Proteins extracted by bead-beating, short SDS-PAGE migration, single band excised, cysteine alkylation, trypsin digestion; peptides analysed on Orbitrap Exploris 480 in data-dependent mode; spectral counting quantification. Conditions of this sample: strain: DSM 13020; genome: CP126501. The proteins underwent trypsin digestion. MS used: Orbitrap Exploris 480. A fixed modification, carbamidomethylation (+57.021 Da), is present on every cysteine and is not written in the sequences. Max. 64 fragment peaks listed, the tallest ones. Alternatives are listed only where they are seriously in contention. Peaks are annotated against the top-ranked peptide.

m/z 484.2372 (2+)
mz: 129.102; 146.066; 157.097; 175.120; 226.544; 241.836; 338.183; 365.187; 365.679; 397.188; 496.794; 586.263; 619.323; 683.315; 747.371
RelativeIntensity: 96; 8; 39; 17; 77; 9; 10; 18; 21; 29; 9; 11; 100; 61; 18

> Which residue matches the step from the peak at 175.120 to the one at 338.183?
The residue matching the gap of 163.063 is tyrosine (Y), residue mass 163.063.

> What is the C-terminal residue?
Arginine, written R.

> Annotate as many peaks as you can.
129.102 a2 | 157.097 b2 | 175.120 y1 | 338.183 y2 | 365.187 b4-NH3 | 397.188 y6-H2O²⁺ | 586.263 y4 | 619.323 y5-CH4SO | 683.315 y5

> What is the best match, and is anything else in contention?
GVQPTM[+15.9949]YR [99%]

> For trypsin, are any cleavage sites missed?
No site was missed.